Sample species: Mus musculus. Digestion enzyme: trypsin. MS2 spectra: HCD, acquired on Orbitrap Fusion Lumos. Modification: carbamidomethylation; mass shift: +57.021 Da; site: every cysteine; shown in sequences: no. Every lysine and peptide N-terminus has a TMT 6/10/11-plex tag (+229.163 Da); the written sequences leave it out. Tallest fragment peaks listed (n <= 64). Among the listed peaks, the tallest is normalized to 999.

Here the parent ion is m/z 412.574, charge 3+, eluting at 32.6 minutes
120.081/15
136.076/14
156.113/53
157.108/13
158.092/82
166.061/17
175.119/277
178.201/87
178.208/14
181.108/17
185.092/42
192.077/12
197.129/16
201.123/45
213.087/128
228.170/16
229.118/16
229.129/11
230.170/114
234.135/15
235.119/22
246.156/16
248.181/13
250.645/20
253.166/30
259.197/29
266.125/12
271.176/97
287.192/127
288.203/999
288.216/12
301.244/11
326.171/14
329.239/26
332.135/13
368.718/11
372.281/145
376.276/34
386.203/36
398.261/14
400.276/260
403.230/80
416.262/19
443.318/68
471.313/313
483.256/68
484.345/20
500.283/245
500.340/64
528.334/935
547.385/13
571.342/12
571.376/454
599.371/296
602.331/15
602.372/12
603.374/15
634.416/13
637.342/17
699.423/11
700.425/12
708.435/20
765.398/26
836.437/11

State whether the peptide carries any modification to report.
No.

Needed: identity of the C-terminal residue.
Residue: arginine (R).

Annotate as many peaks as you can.
ion	m/z
y1	175.119
y2	288.203
y3	403.230
y4	500.283
y4++	250.645
y5	637.342
y7	765.398
y8	836.437
b1	287.192
b2	400.276
b3	471.313
b4	528.334
b5	599.371
b6++	368.718
y1-H2O	157.108
y1-NH3	158.092
y2-NH3	271.176
y3-NH3	386.203
y4-NH3	483.256
a1	259.197
a2	372.281
a3	443.318
a4	500.340
a5	571.376
PD-CO internal	185.092
DL-CO internal	201.123
PD internal	213.087
DL internal	229.118
HP internal	235.119
GAH internal	266.125
PDL internal	326.171
cleaved tag	230.170

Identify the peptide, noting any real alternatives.
1. GLAGAHPDLR 99%

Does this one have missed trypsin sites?
It has none.

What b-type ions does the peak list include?
b1, b2, b3, b4, b5 and b6.

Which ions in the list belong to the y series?
y1, y2, y3, y4, y5, y7 and y8.

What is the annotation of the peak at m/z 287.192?
That peak, m/z 287.192, is b1: the first residue (G), charge 1+.